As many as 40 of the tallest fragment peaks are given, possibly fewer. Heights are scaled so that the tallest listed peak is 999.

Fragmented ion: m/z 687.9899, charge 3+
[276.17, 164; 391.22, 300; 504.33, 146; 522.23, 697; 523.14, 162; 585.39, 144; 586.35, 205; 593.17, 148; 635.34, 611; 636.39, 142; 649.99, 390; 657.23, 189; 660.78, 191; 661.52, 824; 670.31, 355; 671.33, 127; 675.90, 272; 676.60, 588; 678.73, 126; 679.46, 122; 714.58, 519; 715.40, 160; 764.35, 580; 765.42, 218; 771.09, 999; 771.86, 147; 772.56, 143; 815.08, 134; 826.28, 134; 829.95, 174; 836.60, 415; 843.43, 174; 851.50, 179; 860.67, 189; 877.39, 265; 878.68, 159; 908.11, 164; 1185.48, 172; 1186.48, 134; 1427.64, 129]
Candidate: DNLNEAWNDLLELMDTR (confidence 99%)
Modifications: none; Chemical formula: C87H136N24O32S; Share of listed intensity explained: 66%; Neutral mass: 2060.948 Da; Residues whose order the peaks leave open: D1-L3, N4-E5, N8-L10, T16-R17
Marked peaks: 276.17 y2, 391.22 y3, 522.23 y4, 635.34 y5, 764.35 y6, 877.39 y7, 860.67 y14^2, 586.35 b5, 657.23 b6, 843.43 b7, 1185.48 b10, 593.17 b10^2, 649.99 b11^2, 1427.64 b12, 714.58 b12^2, 771.09 b13^2, 836.60 b14^2, 851.50 y14-18^2, 908.11 y15-18^2, 826.28 b7-17, 523.14 y4 M+1, 636.39 y5 M+1, 765.42 y6 M+1, 1186.48 b10 M+1

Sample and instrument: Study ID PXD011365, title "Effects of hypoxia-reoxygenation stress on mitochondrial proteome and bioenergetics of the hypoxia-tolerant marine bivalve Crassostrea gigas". The analysed material came from Magallana gigas. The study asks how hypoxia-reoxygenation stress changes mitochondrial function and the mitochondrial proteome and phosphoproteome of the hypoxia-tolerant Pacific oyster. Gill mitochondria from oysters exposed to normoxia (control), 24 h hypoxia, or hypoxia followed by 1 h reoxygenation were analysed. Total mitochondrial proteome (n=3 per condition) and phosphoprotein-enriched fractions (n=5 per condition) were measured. Sample conditions: material: gill mitochondria; extract: phosphoprotein-enriched mitochondrial proteins. Digestion of the proteins employed trypsin. The fragment scans are low resolution (about ±0.5 m/z).